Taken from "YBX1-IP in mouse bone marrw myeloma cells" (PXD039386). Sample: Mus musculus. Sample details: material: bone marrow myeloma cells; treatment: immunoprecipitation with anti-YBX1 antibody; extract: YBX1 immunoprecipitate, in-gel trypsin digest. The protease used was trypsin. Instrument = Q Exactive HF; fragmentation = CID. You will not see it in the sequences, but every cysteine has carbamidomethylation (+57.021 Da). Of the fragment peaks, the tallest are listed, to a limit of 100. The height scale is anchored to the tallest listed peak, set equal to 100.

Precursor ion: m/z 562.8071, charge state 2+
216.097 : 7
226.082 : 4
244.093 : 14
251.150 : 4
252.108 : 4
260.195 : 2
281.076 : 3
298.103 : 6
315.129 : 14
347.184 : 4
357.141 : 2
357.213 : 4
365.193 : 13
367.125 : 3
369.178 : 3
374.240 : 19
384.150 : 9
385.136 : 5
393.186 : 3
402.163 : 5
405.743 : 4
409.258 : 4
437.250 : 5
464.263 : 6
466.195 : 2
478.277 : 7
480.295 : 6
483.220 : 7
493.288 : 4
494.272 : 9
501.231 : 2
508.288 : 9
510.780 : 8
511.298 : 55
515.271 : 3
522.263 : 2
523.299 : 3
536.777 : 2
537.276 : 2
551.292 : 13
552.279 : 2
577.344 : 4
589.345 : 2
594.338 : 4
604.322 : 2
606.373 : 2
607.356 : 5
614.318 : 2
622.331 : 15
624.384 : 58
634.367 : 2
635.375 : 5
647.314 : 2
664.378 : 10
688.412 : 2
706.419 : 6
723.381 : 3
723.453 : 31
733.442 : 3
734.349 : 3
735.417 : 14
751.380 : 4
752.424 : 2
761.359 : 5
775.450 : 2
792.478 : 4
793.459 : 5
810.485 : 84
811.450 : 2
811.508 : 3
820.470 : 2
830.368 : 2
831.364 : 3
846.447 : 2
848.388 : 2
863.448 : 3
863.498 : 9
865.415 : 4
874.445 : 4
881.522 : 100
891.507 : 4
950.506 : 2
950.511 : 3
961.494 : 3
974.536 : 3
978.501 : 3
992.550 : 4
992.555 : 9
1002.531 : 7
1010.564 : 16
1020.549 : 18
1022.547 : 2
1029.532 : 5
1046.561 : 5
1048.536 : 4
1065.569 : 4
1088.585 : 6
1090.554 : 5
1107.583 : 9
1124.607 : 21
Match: NEASVLHNLK, 0.99
Modifications: none; Molecular formula: C48H81N15O16; Share of listed intensity explained: 68%; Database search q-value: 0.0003; Neutral mass: 1123.600 Da; Specificity: one end was not made by the enzyme; Order taken from the database: none
Annotation:
260.195 → y2
374.240 → y3
511.298 → y4
624.384 → y5
723.453 → y6
810.485 → y7
405.743 → y7 2+
881.522 → y8
1010.564 → y9
244.093 → b2
315.129 → b3
402.163 → b4
501.231 → b5
614.318 → b6
751.380 → b7
865.415 → b8
978.501 → b9
357.213 → y3-NH3
493.288 → y4-H2O
494.272 → y4-NH3
607.356 → y5-NH3
706.419 → y6-NH3
792.478 → y7-H2O
793.459 → y7-NH3
992.550 → y9-H2O
226.082 → b2-H2O
298.103 → b3-NH3
384.150 → b4-H2O
385.136 → b4-NH3
483.220 → b5-H2O
734.349 → b7-NH3
848.388 → b8-NH3
216.097 → a2
723.381 → a7
950.506 → a9
1124.607 → prec
251.150 → int LH
252.108 → int HN
365.193 → int LHN
437.250 → int SVLH
464.263 → int VLHN
478.277 → int LHNL